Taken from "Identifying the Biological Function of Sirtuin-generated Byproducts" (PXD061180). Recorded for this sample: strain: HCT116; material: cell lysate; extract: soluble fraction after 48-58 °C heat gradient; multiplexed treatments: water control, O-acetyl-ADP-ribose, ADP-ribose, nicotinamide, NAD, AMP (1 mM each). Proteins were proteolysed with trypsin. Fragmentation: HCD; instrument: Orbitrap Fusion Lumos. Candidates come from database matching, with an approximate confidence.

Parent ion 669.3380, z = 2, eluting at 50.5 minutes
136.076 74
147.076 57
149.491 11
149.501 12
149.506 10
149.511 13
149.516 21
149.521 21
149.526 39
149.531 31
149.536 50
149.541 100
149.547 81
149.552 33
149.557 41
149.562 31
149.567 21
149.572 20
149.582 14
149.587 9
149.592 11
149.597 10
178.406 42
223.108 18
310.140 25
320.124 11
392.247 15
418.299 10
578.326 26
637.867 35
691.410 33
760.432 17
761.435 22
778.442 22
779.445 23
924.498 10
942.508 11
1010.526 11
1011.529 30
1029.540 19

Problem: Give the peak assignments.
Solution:
147.076  y1
310.140  y2
392.247  b1
578.326  b2
691.410  b3
778.442  b4
760.432  b4-H2O
1010.526  b6-H2O
136.076  immonium Y

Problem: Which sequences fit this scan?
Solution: [TMTpro]-SWLSYSYQ
P(correct): 0.99

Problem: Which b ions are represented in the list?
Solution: b1, b2, b3 and b4.

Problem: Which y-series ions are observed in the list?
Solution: y1 and y2.